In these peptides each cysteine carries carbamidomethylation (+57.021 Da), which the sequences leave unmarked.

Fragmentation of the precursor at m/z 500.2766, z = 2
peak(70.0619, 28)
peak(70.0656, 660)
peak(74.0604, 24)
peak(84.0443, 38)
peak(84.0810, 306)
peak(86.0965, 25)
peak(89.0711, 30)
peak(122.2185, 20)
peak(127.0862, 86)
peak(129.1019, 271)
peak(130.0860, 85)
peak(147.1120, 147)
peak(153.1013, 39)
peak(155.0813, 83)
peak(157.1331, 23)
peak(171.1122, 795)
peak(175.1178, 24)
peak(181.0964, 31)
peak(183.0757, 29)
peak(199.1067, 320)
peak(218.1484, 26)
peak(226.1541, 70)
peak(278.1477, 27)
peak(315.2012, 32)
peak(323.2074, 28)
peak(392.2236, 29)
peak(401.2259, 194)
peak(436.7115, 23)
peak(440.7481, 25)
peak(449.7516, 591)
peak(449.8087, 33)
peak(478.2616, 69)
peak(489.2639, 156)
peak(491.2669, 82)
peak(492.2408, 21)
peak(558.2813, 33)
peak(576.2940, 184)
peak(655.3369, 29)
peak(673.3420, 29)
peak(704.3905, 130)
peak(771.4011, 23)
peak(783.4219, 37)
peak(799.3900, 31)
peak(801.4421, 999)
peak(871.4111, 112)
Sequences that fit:
#1 TPPKSPSSAK - 95%
PTMs: none
Intensity explained: 86%
Assigned peaks: 70.0656: immonium P, 74.0604: a1, 84.0810: immonium K-NH3, 129.1019: y1-H2O, 130.0860: y1-NH3, 147.1120: y1, 171.1122: a2, 181.0964: b2-H2O, 199.1067: b2, 218.1484: y2, 226.1541: internal-PK, 278.1477: b3-H2O, 323.2074: internal-PPK, 392.2236: y8-H2O++, 401.2259: y8++, 440.7481: y9-H2O++, 449.7516: y9++, 489.2639: y5, 491.2669: precursor-H2O++, 558.2813: y6-H2O, 576.2940: y6, 704.3905: y7, 801.4421: y8

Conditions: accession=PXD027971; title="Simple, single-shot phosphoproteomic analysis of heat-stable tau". Species listed for the study: Macaca mulatta and Rattus norvegicus. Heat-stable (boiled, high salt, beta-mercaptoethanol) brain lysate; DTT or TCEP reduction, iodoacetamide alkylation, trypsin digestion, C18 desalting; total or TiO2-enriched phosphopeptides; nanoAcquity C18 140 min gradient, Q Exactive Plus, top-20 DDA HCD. Conditions of this sample: material: dorsolateral prefrontal cortex; time: 7 years of age; age group: young; extract: heat-stable fraction, total lysate (unenriched). Enzymatic digestion was performed using trypsin.